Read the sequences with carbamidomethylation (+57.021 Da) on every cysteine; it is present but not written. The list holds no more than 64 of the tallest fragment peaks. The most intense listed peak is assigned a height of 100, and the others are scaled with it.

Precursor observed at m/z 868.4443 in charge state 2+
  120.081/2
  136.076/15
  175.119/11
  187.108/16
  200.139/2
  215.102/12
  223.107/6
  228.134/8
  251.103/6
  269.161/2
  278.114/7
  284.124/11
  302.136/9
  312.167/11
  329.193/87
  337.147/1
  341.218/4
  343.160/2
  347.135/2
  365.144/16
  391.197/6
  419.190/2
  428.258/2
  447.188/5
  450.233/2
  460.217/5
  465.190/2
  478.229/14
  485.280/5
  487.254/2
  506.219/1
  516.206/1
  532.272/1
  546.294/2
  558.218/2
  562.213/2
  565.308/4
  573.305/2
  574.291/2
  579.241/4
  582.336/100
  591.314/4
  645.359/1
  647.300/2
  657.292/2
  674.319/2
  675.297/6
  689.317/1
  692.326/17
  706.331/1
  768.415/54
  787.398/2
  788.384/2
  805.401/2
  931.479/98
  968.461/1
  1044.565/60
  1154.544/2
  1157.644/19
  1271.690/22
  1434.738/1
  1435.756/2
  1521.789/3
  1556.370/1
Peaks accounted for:
| m/z | ion |
|---|---|
| 136.08 | imm(Y) |
| 175.12 | y1 |
| 187.11 | a2 |
| 200.14 | NL-CO internal |
| 215.10 | b2 |
| 223.11 | SY-CO internal |
| 228.13 | NL internal |
| 251.10 | SY internal |
| 278.11 | YN internal |
| 284.12 | b3-H2O |
| 302.14 | b3 |
| 312.17 | y3-NH3 |
| 329.19 | y3 |
| 341.22 | NLI internal |
| 347.14 | SYN-H2O internal |
| 365.14 | SYN internal |
| 391.20 | YNL internal |
| 428.26 | y4 |
| 447.19 | b4-H2O |
| 465.19 | b4 |
| 478.23 | SYNL internal |
| 485.28 | y5 |
| 562.21 | b5-NH3 |
| 565.31 | y6-NH3 |
| 579.24 | b5 |
| 582.34 | y6 |
| 674.32 | b6-H2O |
| 675.30 | b6-NH3 |
| 692.33 | b6 |
| 768.42 | y7 |
| 787.40 | b7-H2O |
| 788.38 | b7-NH3 |
| 805.40 | b7 |
| 931.48 | y8 |
| 968.46 | b8 |
| 1044.57 | y9 |
| 1154.54 | b9 |
| 1157.64 | y10 |
| 1271.69 | y11 |
| 1434.74 | y12 |
| 1521.79 | y13 |
Matches:
1) DVSYNLIYWPGVPGR | 0.99
Modified residues: none
Elemental formula: C82H118N20O22
Calculated mass: 1734.8730 Da
Precursor mass error: +0.6 ppm
Cleavages seen: 12 of 14
Source protein: Glutathione S-transferase (BJF96_g5692, A0A2J8C1I6)
Protein positions: 16-30

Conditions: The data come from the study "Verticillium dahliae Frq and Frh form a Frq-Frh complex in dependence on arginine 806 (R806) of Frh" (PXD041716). Taxon: Verticillium dahliae JR2. Recorded for this sample: strain: JR2; material: mycelium; medium: simulated xylem medium; time: 2 days; extract: GFP pull-down eluate. For digestion, trypsin was used. MS used: Q Exactive HF. Peaks come from MaxQuant's processed lists, in which most multiply charged fragments are given as 1+.